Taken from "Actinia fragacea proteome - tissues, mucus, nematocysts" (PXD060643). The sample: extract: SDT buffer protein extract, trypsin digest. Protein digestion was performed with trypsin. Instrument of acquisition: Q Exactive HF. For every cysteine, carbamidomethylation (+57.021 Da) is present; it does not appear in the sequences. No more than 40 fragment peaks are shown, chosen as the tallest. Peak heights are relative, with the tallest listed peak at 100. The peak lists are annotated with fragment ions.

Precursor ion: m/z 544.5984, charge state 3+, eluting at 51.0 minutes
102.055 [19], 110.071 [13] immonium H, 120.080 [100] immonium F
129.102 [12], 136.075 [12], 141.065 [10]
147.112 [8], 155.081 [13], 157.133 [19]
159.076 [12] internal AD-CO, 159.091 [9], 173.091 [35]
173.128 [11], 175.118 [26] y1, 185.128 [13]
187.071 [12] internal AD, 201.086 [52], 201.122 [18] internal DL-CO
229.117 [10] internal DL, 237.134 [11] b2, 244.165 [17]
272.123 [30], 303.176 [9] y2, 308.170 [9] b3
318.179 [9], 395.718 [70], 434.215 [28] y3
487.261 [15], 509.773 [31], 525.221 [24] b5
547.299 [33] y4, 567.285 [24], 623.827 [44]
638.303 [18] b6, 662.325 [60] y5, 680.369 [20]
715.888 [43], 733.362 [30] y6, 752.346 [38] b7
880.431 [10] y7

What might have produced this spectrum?
VHACGLNFADLMQR
Confidence in the match: 0.99

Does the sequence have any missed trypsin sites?
Missed cleavages: none.

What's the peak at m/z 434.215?
That peak, m/z 434.215, is y3: the last 3 residues (MQR), charge 1+.

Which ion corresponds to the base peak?
Ion immonium F is the peak at m/z 120.080: the immonium ion of phenylalanine.

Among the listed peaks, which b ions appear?
b2, b3, b5, b6 and b7.